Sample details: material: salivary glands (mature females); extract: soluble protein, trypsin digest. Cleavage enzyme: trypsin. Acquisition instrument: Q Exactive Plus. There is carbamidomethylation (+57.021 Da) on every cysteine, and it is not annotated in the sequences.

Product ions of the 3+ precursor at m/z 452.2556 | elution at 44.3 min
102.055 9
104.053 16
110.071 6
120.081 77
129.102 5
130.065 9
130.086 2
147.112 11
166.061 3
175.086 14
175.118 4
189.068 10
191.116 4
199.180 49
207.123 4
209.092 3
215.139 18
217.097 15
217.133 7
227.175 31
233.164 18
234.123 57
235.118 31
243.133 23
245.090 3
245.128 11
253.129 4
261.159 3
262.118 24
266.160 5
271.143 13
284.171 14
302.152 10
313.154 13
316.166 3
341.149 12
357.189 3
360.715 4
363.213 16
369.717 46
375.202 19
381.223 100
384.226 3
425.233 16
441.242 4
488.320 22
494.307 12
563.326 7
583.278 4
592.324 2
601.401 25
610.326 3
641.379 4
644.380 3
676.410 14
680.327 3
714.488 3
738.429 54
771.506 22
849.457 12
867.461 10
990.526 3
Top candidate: NFIIEPFIPHK
Reliability: 99%
Runners-up: none close
Modified residues: none; Molecular formula: C67H99N15O15; Intensity explained: 73%
Peak annotations: 147.112 (y1) | 284.171 (y2) | 381.223 (y3) | 191.116 (y3++) | 494.307 (y4) | 641.379 (y5) | 738.429 (y6) | 369.717 (y6++) | 262.118 (b2) | 375.202 (b3) | 129.102 (y1-H2O) | 130.086 (y1-NH3) | 266.160 (y2-H2O) | 363.213 (y3-H2O) | 849.457 (y7-H2O) | 425.233 (y7-H2O++) | 245.090 (b2-NH3) | 357.189 (b3-H2O) | 234.123 (a2) | 199.180 (II-CO internal) | 207.123 (PH-CO internal) | 215.139 (IE-CO internal) | 217.133 (PF-CO internal) | 227.175 (II internal) | 233.164 (FI-CO internal) | 235.118 (PH internal) | 243.133 (IE internal) | 245.128 (PF internal) | 261.159 (FI internal) | 592.324 (PFIPH internal) | 102.055 (imm E) | 110.071 (imm H) | 120.081 (imm F)